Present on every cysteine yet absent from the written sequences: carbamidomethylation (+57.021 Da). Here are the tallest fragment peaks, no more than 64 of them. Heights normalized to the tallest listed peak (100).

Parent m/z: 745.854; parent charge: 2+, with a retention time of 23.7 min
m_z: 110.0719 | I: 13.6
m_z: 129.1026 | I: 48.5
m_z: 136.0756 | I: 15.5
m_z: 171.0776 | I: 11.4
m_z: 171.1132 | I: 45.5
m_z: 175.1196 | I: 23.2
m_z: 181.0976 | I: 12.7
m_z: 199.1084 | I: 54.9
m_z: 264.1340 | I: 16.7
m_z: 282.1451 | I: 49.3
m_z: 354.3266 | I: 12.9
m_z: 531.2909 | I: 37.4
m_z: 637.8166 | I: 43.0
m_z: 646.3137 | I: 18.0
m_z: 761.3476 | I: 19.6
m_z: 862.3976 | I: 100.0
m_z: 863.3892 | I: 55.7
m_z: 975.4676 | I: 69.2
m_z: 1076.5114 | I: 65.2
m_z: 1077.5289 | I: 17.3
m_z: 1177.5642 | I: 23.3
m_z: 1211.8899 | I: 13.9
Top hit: TDPTTLTDDEINR, 0.99
Bond coverage: 9 of 12 | Taxon: Mus musculus | Observed mass: 1489.693 Da | Order taken from the database: T1-D2, E10-N12
Annotated peaks:
171.1132 → int. PT-CO
175.1196 → y1
181.0976 → int. PT-H2O
199.1084 → int. PT
531.2909 → y4
637.8166 → y11++
646.3137 → y5
761.3476 → y6
862.3976 → y7
975.4676 → y8
1076.5114 → y9
1177.5642 → y10

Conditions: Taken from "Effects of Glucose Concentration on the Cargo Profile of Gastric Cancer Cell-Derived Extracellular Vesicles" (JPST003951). Taxon: Mus musculus. Recorded for this sample: strain: GAN-KP gastric cancer cells; material: extracellular vesicles from conditioned medium. Enzyme: trypsin. Analysis was carried out on Q Exactive.